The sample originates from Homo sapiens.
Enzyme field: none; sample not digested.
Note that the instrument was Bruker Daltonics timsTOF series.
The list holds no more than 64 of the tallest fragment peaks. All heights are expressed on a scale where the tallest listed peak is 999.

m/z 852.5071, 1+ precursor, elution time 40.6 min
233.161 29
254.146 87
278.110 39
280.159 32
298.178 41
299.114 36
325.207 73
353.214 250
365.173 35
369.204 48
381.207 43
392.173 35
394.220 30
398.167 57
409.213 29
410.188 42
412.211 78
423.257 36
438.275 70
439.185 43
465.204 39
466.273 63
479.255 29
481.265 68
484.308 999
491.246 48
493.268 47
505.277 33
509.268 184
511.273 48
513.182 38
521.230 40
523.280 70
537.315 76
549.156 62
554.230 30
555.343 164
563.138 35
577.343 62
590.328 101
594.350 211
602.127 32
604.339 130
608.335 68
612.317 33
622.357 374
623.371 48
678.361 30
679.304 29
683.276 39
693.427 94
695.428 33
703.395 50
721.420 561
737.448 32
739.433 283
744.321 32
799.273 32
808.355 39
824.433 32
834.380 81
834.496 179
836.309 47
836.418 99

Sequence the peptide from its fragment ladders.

The precursor m/z of 852.5071 at charge 1+ translates to a neutral mass of 851.500 Da.

y series (read from the C-terminus; start 19.018, water plus a proton):
y 484.308: +465.290 = an unassigned stretch
y 555.343: +71.035 = A
y 739.433: +184.090 = possibly P + S
From the final y ion to the full peptide (MH+): 113.07 = L/I

b series, N-terminal end first, starting from the mass of a proton (1.007):
b 298.178: +297.171 = an unassigned stretch
b 369.204: +71.026 = A
b 466.273: +97.069 = P
b 523.280: +57.007 = G
b 622.357: +99.077 = V
b 721.420: +99.063 = V
Step from the last b ion to MH+ less water: 113.08 = L/I

So far the sequence reads L<gap 184.090>APGVVL, with masses in place of the unread parts. L stands for leucine or isoleucine, which have the same mass.

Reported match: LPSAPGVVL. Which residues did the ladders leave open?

184.090 Da is PS, whose residues add up to 184.085.
Its calculated mass is 851.512 Da, and the precursor gives 851.500.

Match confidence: 99%
Annotation: 254.146 is int(PGV), 298.178 is b3+, 353.214 is int(PGVV), 369.204 is b4+, 438.275 is a5+, 466.273 is b5+, 484.308 is y5+, 505.277 is b6-H2O+, 509.268 is int(PSAPGV), 523.280 is b6+, 555.343 is y6+, 594.350 is a7+, 604.339 is b7-H2O+, 622.357 is b7+, 623.371 is b7+ isotope, 693.427 is a8+, 703.395 is b8-H2O+, 721.420 is b8+, 739.433 is y8+, 834.496 is precursor-H2O+